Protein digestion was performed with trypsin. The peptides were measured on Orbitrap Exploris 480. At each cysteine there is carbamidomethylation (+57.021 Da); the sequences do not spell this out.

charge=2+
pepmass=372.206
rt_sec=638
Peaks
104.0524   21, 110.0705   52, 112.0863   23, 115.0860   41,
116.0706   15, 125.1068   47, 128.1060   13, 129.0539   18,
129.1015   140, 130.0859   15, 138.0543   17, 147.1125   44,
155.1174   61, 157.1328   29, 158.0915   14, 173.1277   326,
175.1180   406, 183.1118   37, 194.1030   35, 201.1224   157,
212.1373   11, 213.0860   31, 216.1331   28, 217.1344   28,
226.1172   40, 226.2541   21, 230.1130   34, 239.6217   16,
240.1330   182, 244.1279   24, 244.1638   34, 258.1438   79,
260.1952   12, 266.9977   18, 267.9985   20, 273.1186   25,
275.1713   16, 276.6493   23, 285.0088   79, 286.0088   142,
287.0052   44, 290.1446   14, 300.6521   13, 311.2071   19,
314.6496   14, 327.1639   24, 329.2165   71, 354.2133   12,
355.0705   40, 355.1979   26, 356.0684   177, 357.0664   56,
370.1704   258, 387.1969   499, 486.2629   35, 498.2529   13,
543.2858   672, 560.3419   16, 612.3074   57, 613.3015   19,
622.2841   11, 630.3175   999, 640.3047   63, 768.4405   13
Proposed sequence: LSGVPDR
Est. probability: 0.50
Could also be: ISGVPDR 0.50
Precursor neutral mass: 742.397 Da
Fragment annotation for the first candidate:
ion	m/z
y6	630.3175
y5	543.2858
y3	387.1969
y1	175.1180
a2	173.1277
y3-NH3	370.1704
b3-H2O	240.1330
b2	201.1224
b3	258.1438
y6-H2O	612.3074
SGV-H2O internal	226.1172
b2-H2O	183.1118
y4	486.2629
PD internal	213.0860
y2-NH3	273.1186
SGV internal	244.1279
R-NH3 immonium	112.0863
y2	290.1446
y1-NH3	158.0915